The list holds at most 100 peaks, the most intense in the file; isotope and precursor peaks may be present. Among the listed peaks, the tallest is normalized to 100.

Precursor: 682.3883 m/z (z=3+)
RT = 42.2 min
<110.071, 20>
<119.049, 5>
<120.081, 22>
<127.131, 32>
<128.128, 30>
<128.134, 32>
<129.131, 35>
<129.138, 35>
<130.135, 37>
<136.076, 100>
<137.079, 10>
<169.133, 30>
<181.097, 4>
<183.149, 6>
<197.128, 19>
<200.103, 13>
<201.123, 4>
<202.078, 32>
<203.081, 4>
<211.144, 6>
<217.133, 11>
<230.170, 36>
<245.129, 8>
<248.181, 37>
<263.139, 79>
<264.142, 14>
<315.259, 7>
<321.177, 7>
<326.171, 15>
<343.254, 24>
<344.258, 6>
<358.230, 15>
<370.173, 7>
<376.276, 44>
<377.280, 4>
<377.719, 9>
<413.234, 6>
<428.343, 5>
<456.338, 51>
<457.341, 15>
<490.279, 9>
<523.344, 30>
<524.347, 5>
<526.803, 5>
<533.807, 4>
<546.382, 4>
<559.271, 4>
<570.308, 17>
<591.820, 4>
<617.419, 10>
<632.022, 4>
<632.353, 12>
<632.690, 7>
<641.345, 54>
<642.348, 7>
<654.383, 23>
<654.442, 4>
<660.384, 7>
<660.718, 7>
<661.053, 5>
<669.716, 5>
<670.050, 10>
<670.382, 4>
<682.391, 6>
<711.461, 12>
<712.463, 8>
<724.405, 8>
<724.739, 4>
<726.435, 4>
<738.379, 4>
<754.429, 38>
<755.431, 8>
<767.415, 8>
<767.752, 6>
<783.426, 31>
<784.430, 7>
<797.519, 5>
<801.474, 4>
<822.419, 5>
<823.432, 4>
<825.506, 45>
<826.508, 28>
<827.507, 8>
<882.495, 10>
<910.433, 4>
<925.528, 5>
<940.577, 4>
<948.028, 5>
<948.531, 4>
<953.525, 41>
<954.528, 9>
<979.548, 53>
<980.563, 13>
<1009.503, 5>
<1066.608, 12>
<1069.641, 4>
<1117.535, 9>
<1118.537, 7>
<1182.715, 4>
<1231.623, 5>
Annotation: 120.081 -> F immonium, 127.131 -> tag reporter, 128.128 -> tag reporter, 128.134 -> tag reporter, 129.131 -> tag reporter, 129.138 -> tag reporter, 130.135 -> tag reporter, 230.170 -> whole tag, 326.171 -> internal-PVE, 358.230 -> b1, 376.276 -> y1, 377.280 -> y1 iso1, 490.279 -> y6^2, 523.344 -> y2, 524.347 -> y2 iso1, 570.308 -> b3, 641.345 -> b4, 642.348 -> b4 iso1, 654.383 -> y3, 682.391 -> prec^3, 726.435 -> a5, 754.429 -> b5, 755.431 -> b5 iso1, 783.426 -> y4, 784.430 -> y4 iso1, 882.495 -> y5, 925.528 -> a7, 953.525 -> b7, 954.528 -> b7 iso1, 979.548 -> y6, 1066.608 -> b8
Leading candidate: [TMT6plex]-QPDAIAQLPVEMFK[TMT6plex] (prob. 0.99)
Modified residues: a TMT 6/10/11-plex tag on the N-terminus and a TMT 6/10/11-plex tag on K14
Theoretical neutral mass: 2044.1433 Da
Bond coverage: 11 of 13
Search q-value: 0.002
Observed mass: 2044.143 Da
Order not fixed by the main ion series: P2-D3, A6-Q7

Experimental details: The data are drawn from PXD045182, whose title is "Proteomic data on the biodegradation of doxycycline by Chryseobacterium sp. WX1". Derived from Chryseobacterium sp. P567. Recorded for this sample: strain: WX1; material: cells; time: 24 h; medium: doxycycline degradation medium. Protease for the digest: trypsin. The instrument in this experiment was Orbitrap Exploris 480; ions were fragmented by HCD.